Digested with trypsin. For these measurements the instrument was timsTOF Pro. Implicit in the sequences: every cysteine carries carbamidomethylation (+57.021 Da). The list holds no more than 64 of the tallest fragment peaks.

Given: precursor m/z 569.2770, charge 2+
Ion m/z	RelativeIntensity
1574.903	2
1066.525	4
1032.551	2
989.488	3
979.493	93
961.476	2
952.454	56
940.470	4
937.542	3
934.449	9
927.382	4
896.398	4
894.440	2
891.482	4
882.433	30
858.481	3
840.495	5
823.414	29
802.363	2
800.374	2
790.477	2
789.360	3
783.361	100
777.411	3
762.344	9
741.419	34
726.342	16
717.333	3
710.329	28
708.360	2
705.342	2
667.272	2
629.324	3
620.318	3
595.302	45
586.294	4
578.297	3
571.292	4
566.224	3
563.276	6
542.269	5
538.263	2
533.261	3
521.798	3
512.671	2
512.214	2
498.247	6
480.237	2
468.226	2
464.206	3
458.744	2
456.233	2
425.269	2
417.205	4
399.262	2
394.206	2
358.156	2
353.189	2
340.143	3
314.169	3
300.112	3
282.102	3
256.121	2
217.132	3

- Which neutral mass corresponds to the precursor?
  The neutral mass is 1136.539 Da, from (m/z − 1.00728) × 2.

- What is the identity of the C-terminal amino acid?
  Lysine (K).

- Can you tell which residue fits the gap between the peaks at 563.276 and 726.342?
  Spacing 163.066 -> tyrosine (Y), residue mass 163.063.

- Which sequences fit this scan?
  ASPVGYVMDAK
Chance of being right: 0.99

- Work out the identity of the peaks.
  {"y4+": 464.206, "y5+": 563.276, "y6+": 726.342, "y7+": 783.361, "y8+": 882.433, "y9+": 979.493, "y10+": 1066.525, "y9-H2O+": 961.476, "b5-H2O+": 394.206}
Another precursor seems to contribute: ALELDPSYTK, charge 2, m/z 568.79; its peaks: b3+ 314.169, y5+ 595.302, y6+ 710.329, y7+ 823.414, y8+ 952.454